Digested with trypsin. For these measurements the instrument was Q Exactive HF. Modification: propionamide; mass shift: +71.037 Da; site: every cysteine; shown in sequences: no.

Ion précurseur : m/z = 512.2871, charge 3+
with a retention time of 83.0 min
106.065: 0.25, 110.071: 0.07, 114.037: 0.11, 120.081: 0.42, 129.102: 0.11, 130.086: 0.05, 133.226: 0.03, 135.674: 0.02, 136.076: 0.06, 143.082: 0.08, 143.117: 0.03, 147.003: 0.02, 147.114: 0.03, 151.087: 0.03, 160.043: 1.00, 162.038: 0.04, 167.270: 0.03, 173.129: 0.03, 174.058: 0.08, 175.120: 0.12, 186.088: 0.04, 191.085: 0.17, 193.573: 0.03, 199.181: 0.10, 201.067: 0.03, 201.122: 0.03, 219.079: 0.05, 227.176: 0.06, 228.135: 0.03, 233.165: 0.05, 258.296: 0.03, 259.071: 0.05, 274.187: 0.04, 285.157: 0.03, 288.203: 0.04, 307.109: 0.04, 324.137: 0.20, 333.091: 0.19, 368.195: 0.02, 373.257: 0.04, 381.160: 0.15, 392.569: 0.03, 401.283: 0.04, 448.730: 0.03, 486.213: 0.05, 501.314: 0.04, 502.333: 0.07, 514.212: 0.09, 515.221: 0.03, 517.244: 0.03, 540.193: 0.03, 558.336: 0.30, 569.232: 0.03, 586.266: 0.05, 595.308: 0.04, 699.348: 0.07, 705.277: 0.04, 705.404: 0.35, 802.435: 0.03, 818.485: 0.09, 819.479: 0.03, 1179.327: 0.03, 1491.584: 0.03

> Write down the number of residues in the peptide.
Number of residues: 14.

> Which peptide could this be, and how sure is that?
1) SMANLSILFGQVVR [0.99]

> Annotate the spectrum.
{"imm F": 120.081, "y1": 175.120, "a2": 191.085, "b2-H2O": 201.067, "b2": 219.079, "y2": 274.187, "int. GQV": 285.157, "y3": 373.257, "y4": 501.314, "b5": 517.244, "y5": 558.336, "b6-H2O": 586.266, "b7-H2O": 699.348, "y6": 705.404, "y7": 818.485}

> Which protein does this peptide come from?
Mitochondrial potassium channel ATP-binding subunit (ABCB8, G3MYQ9), residues 519 to 532.